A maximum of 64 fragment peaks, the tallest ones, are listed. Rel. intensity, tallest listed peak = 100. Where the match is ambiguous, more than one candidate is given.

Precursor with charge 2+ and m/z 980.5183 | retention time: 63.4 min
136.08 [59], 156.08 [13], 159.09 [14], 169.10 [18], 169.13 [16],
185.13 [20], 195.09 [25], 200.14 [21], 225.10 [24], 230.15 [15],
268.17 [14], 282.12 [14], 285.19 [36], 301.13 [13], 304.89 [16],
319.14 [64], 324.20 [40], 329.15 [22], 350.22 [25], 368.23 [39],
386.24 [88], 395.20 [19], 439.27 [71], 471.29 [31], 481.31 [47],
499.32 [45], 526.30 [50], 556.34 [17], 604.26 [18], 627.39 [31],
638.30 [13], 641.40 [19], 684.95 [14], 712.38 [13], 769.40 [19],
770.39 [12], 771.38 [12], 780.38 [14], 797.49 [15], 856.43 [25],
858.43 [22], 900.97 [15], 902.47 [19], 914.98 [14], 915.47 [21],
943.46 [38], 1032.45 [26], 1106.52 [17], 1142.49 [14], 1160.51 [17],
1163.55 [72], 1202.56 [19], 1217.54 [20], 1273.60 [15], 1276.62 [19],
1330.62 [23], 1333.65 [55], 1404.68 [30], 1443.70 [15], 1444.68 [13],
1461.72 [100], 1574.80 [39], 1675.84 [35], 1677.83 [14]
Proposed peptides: {"GVKTLGAGLGYSSGWSHGLI": "firm"}
Modified residues: none; Elemental formula: C89H138N24O26; Calculated mass: 1959.0214 Da; Precursor error: +0.3 ppm; Backbone bonds with an ion: 17 of 19; From protein: Uncharacterized protein (HERILL_LOCUS8684, A0A7R8URU7); Protein positions: 555-574; Precursor neutral mass: 1959.022 Da; Residues the ladder does not order: G1-V2, H17-G18
Assigned peaks:
439.27 y4
526.30 y5
712.38 y6
769.40 y7
856.43 y8
943.46 y9
1106.52 y10
1163.55 y11
1276.62 y12
1333.65 y13
1404.68 y14
1461.72 y15
1574.80 y16
1675.84 y17
902.47 y18(2+)
285.19 b3
386.24 b4
499.32 b5
556.34 b6
627.39 b7
797.49 b9
858.43 b18(2+)
914.98 b19(2+)
1443.70 y15-H2O
268.17 b3-NH3
368.23 b4-H2O
481.31 b5-H2O
195.09 internal HG
225.10 internal SH
230.15 internal KT
282.12 internal SHG
395.20 internal SHGL
136.08 Imm-Y
159.09 Imm-W

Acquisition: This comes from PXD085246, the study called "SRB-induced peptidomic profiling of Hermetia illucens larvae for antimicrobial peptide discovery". Sample origin: Hermetia illucens. The study looks for antimicrobial peptides that black soldier fly larvae make when challenged with the sulfate-reducing bacterium Desulfovibrio vulgaris. Fifth-instar larvae injected with D. vulgaris were compared with untreated control larvae by peptidomics, and upregulated peptides were screened as antimicrobial candidates. The sample: material: whole larvae; time: fifth-instar larvae, 24 h after challenge; treatment: untreated control; extract: 8 M urea lysate, ultrafiltration filtrate (peptides). The peptides were analyzed without enzymatic digestion. Acquired on Q Exactive HF-X with HCD.